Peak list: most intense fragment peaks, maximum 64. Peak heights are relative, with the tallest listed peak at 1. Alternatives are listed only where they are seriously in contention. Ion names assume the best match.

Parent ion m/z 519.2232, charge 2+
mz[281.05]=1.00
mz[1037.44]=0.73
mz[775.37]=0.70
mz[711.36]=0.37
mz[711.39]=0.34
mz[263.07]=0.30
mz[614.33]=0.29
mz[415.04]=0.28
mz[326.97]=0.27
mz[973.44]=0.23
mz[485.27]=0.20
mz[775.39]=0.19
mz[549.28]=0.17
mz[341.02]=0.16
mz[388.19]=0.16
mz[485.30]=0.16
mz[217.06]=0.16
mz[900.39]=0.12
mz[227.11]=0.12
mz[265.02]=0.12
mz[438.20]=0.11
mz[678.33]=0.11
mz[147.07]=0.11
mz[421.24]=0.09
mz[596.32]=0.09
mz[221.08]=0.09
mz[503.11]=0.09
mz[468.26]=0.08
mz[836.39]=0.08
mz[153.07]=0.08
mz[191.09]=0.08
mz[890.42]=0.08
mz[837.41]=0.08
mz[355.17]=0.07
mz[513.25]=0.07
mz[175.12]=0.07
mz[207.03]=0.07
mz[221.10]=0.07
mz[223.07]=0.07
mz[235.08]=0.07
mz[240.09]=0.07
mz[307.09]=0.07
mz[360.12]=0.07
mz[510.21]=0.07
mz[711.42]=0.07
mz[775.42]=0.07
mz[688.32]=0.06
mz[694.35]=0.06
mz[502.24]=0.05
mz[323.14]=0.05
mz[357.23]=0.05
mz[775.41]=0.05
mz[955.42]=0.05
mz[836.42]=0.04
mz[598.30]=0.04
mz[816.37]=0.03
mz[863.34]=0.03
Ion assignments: 175.12 y1, 235.08 a2, 263.07 b2, 355.17 internal-PEQ, 357.23 y3-CH4SO, 360.12 b3, 388.19 y6++, 421.24 y3, 510.21 p-H2O++, 549.28 y4, 614.33 y5-CH4SO, 678.33 y5, 711.39 y6-CH4SO, 775.37 y6, 863.34 b7, 890.42 y7, 1037.44 p
Match: M(ox)DPEQM(ox)VR (99%)
Mods: oxidation on M1 and oxidation on M6; Formula: C40H68N12O16S2; Calculated monoisotopic mass: 1036.4318 Da; Mass error: +0.1 ppm; Explained intensity: 39%; Cleavages seen: 6 of 7; Precursor neutral mass: 1036.432 Da

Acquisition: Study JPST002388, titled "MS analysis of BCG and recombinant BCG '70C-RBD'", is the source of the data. Recorded for this sample: organism: Mycobacterium bovis BCG; medium: Sauton medium; extract: SDS-PAGE gel band, in-gel trypsin digest. Protein cleavage by trypsin. MS instrument: TripleTOF 5600.